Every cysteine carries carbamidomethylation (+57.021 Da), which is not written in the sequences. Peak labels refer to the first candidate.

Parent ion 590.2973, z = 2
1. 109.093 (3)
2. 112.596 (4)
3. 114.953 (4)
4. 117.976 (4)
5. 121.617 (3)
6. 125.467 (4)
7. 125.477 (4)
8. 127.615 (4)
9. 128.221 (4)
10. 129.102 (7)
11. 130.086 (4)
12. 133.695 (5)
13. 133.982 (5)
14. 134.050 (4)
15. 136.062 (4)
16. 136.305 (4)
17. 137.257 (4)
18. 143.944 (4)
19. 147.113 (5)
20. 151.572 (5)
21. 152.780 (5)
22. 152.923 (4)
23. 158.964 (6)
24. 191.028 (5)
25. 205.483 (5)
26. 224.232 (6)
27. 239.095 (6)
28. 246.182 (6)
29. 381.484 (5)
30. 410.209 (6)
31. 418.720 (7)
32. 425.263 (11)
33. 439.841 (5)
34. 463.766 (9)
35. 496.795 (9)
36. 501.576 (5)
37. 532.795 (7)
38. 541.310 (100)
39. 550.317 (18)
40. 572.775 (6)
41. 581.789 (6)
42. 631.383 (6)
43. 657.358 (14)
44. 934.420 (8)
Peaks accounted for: none
Top candidate: none found
Neutral mass: 1178.580 Da

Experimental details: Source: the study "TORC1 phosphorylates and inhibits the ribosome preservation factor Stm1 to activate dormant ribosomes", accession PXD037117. The study covers Saccharomyces cerevisiae and Homo sapiens. Recorded for this sample: extract: phosphopeptides (Fe(III)-IMAC enrichment). Spectrometer: Orbitrap Fusion Lumos.